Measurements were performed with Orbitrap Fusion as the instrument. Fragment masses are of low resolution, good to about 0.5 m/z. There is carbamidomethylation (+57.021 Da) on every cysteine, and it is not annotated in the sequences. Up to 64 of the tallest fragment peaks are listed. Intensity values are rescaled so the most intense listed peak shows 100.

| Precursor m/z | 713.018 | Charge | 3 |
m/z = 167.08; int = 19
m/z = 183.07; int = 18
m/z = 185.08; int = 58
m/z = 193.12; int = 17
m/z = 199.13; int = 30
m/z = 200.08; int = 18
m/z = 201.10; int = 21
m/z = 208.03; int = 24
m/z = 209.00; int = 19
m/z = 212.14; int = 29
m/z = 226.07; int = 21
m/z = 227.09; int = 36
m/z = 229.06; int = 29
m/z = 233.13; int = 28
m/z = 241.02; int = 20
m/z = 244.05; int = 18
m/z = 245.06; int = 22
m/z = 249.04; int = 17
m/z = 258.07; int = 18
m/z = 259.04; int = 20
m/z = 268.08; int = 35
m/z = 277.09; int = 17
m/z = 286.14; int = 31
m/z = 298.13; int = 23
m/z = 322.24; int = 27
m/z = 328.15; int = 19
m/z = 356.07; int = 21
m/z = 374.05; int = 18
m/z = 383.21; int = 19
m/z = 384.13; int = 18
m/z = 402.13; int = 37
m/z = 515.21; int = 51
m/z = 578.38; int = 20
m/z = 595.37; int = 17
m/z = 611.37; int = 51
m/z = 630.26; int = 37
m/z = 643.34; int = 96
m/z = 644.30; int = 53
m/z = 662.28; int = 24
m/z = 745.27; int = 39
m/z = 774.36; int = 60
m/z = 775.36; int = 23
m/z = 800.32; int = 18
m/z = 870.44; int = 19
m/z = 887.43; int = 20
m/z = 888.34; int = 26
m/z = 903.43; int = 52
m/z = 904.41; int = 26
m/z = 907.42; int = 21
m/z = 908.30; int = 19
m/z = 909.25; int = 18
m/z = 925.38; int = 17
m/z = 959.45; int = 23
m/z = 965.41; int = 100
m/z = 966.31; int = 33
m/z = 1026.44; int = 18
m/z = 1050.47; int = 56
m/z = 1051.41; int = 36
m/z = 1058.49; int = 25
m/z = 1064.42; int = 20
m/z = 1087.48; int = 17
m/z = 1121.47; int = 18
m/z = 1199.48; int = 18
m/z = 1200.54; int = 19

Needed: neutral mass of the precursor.
2136.032 Da, where the mass equals 3 times (m/z − 1.00728).

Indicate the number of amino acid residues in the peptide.
17 residues in total.

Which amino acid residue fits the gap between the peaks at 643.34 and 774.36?
With a residue mass of 131.04, methionine (M) matches the gap of 131.02.

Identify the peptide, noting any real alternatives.
EK[+8.0142]DR[+10.0083]DPEAQFEMPYVVR[+10.0083] (firm)

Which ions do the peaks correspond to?
167.08	y1-H2O+
185.08	y1+
322.24	y5++
383.21	y3+
643.34	y5+
644.30	y5+ iso1
662.28	b5+
774.36	y6+
775.36	y6+ iso1
888.34	b7+
903.43	y7+
904.41	y7+ iso1
959.45	b8+
1050.47	y8+
1051.41	y8+ iso1
1087.48	b9+

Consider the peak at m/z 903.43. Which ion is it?
The peak at m/z 903.43 comes from y7+, that is, the last 7 residues (EMPYVVR), charge 1+.